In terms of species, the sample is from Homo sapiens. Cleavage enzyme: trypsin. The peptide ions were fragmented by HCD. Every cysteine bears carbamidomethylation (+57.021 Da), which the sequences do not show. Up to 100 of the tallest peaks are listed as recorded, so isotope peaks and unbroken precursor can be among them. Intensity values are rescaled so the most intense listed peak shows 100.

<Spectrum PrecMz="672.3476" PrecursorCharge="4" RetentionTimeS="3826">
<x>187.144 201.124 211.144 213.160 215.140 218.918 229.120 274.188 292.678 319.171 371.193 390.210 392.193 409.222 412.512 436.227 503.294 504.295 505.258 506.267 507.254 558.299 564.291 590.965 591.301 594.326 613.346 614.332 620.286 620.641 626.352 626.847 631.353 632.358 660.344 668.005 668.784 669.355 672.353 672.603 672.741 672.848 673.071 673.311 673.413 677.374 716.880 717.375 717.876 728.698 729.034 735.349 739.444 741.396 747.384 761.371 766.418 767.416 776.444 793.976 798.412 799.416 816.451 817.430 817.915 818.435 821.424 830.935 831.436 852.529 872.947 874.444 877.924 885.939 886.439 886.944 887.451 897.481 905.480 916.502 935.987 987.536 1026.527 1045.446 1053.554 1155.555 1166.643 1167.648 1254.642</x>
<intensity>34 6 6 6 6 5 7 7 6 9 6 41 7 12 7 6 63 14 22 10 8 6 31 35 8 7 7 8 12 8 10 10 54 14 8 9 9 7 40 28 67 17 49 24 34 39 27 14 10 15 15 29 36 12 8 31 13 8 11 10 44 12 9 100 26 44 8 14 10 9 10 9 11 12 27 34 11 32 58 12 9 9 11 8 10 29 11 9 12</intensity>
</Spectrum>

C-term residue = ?
R, arginine.

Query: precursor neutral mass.
Applying (m/z − 1.00728) × 4 yields 2685.361 Da.

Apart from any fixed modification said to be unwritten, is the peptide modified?
No reportable modification.

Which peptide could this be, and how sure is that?
ELRNVEGVEEVHELHVWQLAGSR (0.99)

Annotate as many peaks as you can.
201.124 internal VE-CO; 215.140 a2; 229.120 internal VE; 319.171 y3; 371.193 b6 2+; 390.210 y4; 409.222 y7 2+; 503.294 y5; 504.295 y5 M+1; 505.258 b9-NH3 2+; 590.965 b15 3+; 591.301 b15 3+ M+1; 594.326 b5-H2O; 613.346 y6-H2O; 614.332 y6-NH3; 631.353 y6; 632.358 y6 M+1; 672.353 p 4+; 672.603 p 4+ M+1; 672.848 p 4+ M+2; 716.880 y12 2+; 728.698 b18 3+; 729.034 b18 3+ M+1; 741.396 b6; 766.418 y13 2+; 798.412 b7; 799.416 b7 M+1; 817.430 y7; 818.435 y7 M+1; 830.935 y14 2+; 831.436 y14 2+ M+1; 885.939 b15 2+; 886.439 y15-H2O 2+; 886.944 y15-NH3 2+; 887.451 y15-NH3 2+ M+1; 897.481 b8; 916.502 y8; 935.987 y16-H2O 2+; 1026.527 b9; 1053.554 y9; 1155.555 b10; 1166.643 y10; 1167.648 y10 M+1; 1254.642 b11

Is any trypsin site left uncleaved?
Yes; the enzyme missed 1, after R3.

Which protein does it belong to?
Proton-coupled zinc antiporter SLC30A1 (SLC30A1, Q9Y6M5), residues 359 to 381.

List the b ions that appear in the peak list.
b6, b7, b8, b9, b10, b11, b15 and b18.

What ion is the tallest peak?
m/z 817.430 is assigned as y7, that is, the last 7 residues (WQLAGSR), charge 1+.